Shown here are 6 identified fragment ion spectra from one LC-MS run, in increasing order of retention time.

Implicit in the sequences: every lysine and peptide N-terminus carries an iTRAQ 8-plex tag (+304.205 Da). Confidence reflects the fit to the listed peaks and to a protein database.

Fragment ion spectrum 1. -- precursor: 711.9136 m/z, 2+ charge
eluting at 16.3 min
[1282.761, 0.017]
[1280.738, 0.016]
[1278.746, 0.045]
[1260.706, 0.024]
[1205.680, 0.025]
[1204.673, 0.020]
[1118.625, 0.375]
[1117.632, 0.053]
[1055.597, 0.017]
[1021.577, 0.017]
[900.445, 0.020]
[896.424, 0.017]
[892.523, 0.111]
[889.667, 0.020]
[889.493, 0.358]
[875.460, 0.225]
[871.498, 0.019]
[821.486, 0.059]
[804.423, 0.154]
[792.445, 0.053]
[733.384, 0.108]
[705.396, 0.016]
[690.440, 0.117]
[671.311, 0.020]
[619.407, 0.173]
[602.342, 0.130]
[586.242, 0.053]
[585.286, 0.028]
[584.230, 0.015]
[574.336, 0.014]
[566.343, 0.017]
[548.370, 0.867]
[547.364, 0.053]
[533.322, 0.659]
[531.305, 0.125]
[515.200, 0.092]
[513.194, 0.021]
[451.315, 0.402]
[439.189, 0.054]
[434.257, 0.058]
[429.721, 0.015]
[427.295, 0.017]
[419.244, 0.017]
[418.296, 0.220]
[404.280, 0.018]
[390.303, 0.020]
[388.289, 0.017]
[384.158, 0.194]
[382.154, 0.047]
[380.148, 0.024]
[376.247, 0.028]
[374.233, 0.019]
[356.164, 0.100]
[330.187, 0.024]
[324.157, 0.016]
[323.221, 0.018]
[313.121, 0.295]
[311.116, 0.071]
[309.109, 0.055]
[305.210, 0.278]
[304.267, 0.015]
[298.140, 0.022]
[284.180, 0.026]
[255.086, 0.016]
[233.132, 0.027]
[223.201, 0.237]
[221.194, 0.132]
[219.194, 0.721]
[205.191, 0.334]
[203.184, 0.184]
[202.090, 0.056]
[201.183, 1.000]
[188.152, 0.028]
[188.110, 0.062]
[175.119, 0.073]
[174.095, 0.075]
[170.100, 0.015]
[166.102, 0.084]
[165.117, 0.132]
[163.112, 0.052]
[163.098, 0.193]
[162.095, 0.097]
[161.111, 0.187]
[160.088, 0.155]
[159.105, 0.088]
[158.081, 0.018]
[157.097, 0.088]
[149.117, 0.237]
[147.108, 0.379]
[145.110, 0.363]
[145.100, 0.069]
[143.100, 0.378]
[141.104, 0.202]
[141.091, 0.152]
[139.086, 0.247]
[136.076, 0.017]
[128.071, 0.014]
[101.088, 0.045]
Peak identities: y1 = 451.315; y2 = 548.370; y3 = 619.407; y4 = 690.440; y5 = 821.486; y6 = 892.523; y7 = 1021.577; b2 = 531.305; b3 = 602.342; b4 = 733.384; b5 = 804.423; b6 = 875.460; whole tag = 305.210
Peptide call: PEAMAAPK - 0.99
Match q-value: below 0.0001

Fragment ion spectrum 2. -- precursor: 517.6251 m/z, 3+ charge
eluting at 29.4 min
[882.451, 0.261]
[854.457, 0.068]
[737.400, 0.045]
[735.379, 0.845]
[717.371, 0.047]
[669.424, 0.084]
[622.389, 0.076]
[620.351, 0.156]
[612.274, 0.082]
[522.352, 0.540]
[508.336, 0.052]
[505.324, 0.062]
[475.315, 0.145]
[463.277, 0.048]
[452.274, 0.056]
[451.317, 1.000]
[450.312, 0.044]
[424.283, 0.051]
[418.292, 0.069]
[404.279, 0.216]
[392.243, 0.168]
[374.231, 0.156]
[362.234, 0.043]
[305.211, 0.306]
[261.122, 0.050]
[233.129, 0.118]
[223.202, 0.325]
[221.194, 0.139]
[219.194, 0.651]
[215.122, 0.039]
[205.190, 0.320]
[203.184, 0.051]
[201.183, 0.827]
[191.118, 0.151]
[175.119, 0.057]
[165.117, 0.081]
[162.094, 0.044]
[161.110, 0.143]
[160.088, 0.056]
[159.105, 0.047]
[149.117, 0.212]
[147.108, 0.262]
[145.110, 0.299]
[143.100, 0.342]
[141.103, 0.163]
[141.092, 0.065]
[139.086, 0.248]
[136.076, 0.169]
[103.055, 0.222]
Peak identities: y1 = 451.317; y2 = 522.352; y3 = 669.424; b1 = 392.243; b2 = 505.324; b3 = 620.351; b4 = 735.379; b5 = 882.451; b4-H2O = 717.371; a5 = 854.457; whole tag = 305.211
Peptide call: SLDDFFAK - 0.99
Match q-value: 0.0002
Protein match: Carnitine deficiency-associated gene expressed in ventricle 3 (A0A3Q1EAS3)

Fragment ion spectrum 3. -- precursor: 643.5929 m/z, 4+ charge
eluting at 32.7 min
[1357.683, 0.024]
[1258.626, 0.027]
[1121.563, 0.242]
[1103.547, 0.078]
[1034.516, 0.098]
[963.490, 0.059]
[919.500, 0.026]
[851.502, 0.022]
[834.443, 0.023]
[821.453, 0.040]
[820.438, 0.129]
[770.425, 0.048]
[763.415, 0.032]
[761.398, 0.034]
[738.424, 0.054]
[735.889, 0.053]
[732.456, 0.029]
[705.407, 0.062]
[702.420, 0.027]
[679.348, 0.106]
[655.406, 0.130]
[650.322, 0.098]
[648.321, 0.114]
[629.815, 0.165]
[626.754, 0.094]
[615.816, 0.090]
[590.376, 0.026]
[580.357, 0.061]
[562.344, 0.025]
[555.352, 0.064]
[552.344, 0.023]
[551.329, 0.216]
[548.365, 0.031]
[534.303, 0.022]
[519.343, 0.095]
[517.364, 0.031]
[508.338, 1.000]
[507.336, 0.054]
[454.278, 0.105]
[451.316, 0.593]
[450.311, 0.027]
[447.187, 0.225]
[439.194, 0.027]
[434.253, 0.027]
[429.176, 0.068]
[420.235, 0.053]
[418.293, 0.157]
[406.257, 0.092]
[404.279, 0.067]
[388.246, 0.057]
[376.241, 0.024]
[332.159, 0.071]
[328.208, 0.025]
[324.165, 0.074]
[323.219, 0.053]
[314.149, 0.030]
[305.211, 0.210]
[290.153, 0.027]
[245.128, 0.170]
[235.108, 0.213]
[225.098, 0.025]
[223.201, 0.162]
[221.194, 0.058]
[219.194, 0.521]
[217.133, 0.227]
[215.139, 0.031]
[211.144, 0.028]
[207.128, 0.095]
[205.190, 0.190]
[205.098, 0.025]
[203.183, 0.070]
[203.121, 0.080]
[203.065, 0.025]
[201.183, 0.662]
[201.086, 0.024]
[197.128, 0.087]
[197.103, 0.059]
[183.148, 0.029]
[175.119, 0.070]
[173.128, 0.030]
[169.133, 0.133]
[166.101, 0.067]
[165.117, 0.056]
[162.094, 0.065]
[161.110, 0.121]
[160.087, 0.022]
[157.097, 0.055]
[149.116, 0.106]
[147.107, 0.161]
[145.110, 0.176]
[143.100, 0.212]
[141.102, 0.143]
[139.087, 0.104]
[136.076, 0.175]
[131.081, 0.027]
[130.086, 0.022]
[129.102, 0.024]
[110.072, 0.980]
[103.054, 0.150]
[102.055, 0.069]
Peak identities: y1 = 451.316; y2 = 508.338; y3 = 655.406; y3++ = 328.208; y4 = 770.425; b1 = 406.257; b2 = 519.343; b3 = 590.376; b4 = 705.407; b5 = 820.438; b6 = 919.500; b7 = 1034.516; b8 = 1121.563; b9 = 1258.626; b9++ = 629.815; b10 = 1357.683; b10++ = 679.348; b11++ = 735.889; y5-H2O++ = 420.235; b8-H2O = 1103.547; internal-PFS-H2O = 314.149; internal-SHV = 324.165; internal-PFS = 332.159; internal-VDSH = 439.194; internal-PFSD = 447.187; imm H = 110.072; whole tag = 305.211
Peptide call: TLADDVDSHVIPFSDFGK - 0.99
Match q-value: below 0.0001

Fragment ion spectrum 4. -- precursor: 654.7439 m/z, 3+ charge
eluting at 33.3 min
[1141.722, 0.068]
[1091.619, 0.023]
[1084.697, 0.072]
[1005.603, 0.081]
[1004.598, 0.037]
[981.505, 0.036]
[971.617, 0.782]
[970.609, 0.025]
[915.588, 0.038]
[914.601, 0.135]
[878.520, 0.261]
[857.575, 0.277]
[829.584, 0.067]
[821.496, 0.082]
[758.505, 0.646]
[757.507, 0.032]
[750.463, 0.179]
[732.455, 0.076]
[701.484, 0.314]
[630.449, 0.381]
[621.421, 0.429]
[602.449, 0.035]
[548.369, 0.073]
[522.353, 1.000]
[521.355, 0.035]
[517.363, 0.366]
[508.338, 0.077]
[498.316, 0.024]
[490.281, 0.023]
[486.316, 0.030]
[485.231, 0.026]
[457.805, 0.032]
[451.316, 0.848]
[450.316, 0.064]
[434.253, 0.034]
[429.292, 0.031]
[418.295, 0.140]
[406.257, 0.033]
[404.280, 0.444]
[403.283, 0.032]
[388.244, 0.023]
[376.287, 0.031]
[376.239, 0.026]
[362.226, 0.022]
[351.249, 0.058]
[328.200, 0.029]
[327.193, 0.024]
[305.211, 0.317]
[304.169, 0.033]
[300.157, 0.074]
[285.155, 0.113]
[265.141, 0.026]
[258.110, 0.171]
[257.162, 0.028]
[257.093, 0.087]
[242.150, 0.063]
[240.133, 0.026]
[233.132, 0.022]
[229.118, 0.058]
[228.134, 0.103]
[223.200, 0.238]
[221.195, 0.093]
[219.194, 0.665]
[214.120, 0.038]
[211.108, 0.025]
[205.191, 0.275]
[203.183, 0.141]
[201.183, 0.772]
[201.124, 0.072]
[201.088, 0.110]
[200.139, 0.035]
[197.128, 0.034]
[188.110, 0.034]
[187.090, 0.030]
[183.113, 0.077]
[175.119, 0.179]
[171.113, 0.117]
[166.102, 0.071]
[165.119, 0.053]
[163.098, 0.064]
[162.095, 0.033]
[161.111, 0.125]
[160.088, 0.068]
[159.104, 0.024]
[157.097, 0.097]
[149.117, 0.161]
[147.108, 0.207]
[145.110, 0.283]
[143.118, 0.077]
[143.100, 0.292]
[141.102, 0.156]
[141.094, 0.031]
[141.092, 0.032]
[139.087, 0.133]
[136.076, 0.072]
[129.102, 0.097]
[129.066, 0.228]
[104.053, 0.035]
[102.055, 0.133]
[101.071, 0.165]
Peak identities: y1 = 451.316; y2 = 522.353; y3 = 621.421; y4 = 750.463; y5 = 821.496; y6 = 878.520; b1 = 404.280; b2 = 517.363; b3 = 630.449; b4 = 701.484; b5 = 758.505; b6 = 857.575; b7 = 914.601; b8 = 971.617; b9 = 1084.697; b10 = 1141.722; y4-H2O = 732.455; a1 = 376.287; a3 = 602.449; a6 = 829.584; internal-AG-CO = 101.071; internal-AG = 129.066; internal-GV-CO = 129.102; internal-GL-CO = 143.118; internal-GV = 157.097; internal-GL = 171.113; internal-AE = 201.088; internal-EV-CO = 201.124; internal-EV-H2O = 211.108; internal-GVG = 214.120; internal-AGV = 228.134; internal-EV = 229.118; internal-LAG = 242.150; internal-GAE = 258.110; internal-AGVG = 285.155; internal-AEV = 300.157; imm E = 102.055; whole tag = 305.211
Peptide call: VLLAGVGGLGAEVAK - 0.99
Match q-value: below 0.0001
Protein match: SUMO-activating enzyme subunit 1 (A0A3Q1GMN0)

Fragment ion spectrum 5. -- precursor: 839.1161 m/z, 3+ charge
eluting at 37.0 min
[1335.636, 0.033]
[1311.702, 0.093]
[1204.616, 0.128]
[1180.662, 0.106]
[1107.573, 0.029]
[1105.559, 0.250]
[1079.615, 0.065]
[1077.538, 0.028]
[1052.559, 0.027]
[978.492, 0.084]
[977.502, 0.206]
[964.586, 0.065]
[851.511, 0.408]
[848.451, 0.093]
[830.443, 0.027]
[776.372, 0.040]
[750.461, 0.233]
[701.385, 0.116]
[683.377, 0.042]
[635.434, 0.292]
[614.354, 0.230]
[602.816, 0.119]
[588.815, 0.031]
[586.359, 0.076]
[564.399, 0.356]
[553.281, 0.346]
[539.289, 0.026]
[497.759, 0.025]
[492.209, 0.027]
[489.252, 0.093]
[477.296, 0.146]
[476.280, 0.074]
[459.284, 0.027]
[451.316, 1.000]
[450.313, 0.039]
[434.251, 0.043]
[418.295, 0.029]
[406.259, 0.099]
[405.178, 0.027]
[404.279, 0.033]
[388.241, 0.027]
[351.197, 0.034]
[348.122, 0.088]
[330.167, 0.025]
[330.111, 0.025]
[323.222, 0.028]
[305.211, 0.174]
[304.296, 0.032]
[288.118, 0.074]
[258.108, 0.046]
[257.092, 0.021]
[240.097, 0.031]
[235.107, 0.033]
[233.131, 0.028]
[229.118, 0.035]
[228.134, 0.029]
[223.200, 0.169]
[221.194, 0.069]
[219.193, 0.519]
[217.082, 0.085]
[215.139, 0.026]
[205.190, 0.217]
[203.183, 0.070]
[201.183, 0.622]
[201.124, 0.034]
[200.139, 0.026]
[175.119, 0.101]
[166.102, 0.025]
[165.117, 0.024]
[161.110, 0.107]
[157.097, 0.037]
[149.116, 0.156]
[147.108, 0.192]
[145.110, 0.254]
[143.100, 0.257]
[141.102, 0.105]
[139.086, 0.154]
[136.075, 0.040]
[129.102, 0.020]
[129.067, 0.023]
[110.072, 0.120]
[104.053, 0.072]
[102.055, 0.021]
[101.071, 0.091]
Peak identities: y1 = 451.316; y2 = 564.399; y3 = 635.434; y4 = 750.461; y5 = 851.511; y6 = 964.586; y7 = 1079.615; y8 = 1180.662; y9 = 1311.702; b1 = 406.259; b2 = 477.296; b3 = 614.354; b4 = 701.385; b4++ = 351.197; b5 = 848.451; b6 = 977.502; b6++ = 489.252; b7 = 1105.559; b7++ = 553.281; b8 = 1204.616; b8++ = 602.816; b11++ = 776.372; b2-H2O = 459.284; b4-H2O = 683.377; b5-H2O = 830.443; a3 = 586.359; internal-QV-CO = 200.139; internal-DI-CO = 201.124; internal-IT = 215.139; internal-TD = 217.082; internal-QV = 228.134; internal-DI = 229.118; internal-SF = 235.107; internal-EQ-H2O = 240.097; internal-EQ = 258.108; internal-TDA = 288.118; internal-MTD-H2O = 330.111; internal-MTD = 348.122; internal-FEQ = 405.178; internal-SFEQ = 492.209; imm Q = 101.071; imm E = 102.055; imm M = 104.053; imm H = 110.072; whole tag = 305.211
Peptide call: TAHSFEQVMTDITDAIK - 0.99
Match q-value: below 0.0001

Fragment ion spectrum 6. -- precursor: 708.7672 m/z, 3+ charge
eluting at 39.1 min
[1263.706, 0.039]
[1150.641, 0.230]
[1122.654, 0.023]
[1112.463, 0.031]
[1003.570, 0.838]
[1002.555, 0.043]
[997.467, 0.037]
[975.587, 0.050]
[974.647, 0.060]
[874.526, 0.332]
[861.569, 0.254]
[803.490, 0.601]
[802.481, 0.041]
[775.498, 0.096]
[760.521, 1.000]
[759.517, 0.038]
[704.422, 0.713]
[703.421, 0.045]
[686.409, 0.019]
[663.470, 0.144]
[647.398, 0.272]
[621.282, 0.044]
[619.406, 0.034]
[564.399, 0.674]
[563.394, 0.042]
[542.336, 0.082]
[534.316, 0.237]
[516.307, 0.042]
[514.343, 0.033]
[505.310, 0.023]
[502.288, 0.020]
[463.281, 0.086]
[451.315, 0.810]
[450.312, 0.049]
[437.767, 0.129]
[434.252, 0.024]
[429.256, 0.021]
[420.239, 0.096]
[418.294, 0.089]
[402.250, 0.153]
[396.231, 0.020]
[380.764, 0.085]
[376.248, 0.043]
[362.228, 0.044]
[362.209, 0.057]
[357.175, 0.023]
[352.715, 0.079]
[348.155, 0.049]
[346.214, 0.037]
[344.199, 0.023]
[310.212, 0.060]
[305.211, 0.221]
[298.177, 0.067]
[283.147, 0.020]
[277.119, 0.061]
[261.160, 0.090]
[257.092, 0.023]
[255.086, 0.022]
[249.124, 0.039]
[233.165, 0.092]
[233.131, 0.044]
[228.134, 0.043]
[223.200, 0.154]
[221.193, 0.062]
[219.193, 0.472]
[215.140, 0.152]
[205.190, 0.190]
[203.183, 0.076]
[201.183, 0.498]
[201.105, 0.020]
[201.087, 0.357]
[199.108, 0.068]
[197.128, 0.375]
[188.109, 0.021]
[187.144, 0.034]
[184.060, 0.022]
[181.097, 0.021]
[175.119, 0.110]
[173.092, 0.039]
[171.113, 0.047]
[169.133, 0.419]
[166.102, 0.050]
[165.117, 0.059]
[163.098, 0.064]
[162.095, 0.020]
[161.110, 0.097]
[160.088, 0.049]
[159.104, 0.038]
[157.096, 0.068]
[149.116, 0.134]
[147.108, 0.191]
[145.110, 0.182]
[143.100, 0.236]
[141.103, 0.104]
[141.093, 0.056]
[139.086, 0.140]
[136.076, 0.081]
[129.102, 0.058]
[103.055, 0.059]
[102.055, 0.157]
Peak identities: y1 = 451.315; y2 = 564.399; y3 = 663.470; y4 = 760.521; y4++ = 380.764; y5 = 861.569; y6 = 974.647; b1 = 362.228; b2 = 463.281; b3 = 534.316; b4 = 647.398; b5 = 704.422; b6 = 803.490; b7 = 874.526; b8 = 1003.570; b9 = 1150.641; b3-H2O = 516.307; b5-H2O = 686.409; a4 = 619.406; a6 = 775.498; internal-GV-CO = 129.102; internal-GV = 157.096; internal-PV-CO = 169.133; internal-LG = 171.113; internal-TA = 173.092; internal-TP-H2O = 181.097; internal-LT-CO = 187.144; internal-PV = 197.128; internal-TP = 199.108; internal-AE = 201.087; internal-LT = 215.140; internal-GVA = 228.134; internal-FL-CO = 233.165; internal-EF-CO = 249.124; internal-FL = 261.160; internal-EF = 277.119; internal-TPV = 298.177; internal-PVL = 310.212; internal-AEF = 348.155; internal-GVAE = 357.175; internal-FLT = 362.209; imm E = 102.055; whole tag = 305.211
Peptide call: GTALGVAEFLTPVLK - 0.99
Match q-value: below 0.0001

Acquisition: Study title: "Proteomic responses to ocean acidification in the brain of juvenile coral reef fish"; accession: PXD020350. The biological material was derived from Acanthochromis polyacanthus. The study examines how elevated CO2 (short-term, long-term developmental and inter-generational exposure) affects the brain proteome of 5-week-old juvenile spiny damselfish whose parents were either behaviourally sensitive or tolerant to elevated CO2. Pools of three brains per treatment and parental phenotype were labelled with iTRAQ 8-plex, giving two experiments (two family lines) each mixing four CO2 treatments for two parental phenotypes. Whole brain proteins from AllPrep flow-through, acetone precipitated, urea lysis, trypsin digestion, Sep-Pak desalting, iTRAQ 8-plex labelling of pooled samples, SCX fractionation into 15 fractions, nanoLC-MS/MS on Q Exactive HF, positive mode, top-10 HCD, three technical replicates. Conditions of this sample: material: whole brain; time: juvenile, 5 weeks old; extract: protein, tryptic peptides, SCX fractionated; mixed channels: control and elevated CO2 (short-term, long-term, inter-generational) for sensitive and tolerant parental phenotypes. Protein digestion was performed with trypsin. The mass spectrometer used for acquisition was Q Exactive HF.